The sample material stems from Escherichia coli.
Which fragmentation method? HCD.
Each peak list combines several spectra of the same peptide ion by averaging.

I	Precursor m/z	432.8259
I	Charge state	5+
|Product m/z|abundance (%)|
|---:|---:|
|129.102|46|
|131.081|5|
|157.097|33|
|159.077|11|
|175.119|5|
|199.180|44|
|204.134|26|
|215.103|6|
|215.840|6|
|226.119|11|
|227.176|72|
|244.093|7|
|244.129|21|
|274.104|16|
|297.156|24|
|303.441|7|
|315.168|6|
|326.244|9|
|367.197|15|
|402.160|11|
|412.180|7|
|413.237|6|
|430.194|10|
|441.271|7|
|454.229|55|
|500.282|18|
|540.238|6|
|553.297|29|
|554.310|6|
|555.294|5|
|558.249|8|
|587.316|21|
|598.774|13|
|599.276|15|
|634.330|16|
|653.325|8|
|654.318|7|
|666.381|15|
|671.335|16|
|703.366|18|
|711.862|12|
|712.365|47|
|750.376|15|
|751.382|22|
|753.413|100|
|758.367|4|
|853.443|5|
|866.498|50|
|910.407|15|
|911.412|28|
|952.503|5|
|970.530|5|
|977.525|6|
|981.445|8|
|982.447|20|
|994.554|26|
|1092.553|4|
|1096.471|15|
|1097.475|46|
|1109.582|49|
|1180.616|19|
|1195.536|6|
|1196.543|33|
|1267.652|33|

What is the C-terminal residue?
K (lysine).

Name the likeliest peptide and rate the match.
M(ox)YLQGKGVSADQISIVSYGK, confident

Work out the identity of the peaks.
- y7+, 753.413
- y4+, 454.229
- y8+, 866.498
- y10+, 1109.582
- y1-H2O+, 129.102
- internal-GV, 157.097
- y12+, 1267.652
- y5+, 553.297
- y2+, 204.134
- y9+, 994.554
- internal-GVS, 244.129
- y11+, 1180.616
- y14-H2O++, 703.366
- internal-SAD, 274.104
- y12++, 634.330
- y3+, 367.197
- y6+, 666.381
- internal-GVS-H2O, 226.119
- internal-SA, 159.077
- internal-SADQ, 402.160
- internal-DQ, 244.093
- y5+ M+1, 554.310
- internal-GVSA, 315.168
- y9-NH3+, 977.525
- y10++, 555.294
- internal-SA-CO, 131.081
- y10-NH3+, 1092.553

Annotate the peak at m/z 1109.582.
The m/z 1109.582 peak is y10+, meaning the last 10 residues (DQISIVSYGK), charge 1+.

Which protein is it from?
Peptidoglycan-associated lipoprotein (pal, P0A912), residues 131 to 150.

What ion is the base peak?
m/z 753.413, ion y7+, the last 7 residues (SIVSYGK), charge 1+.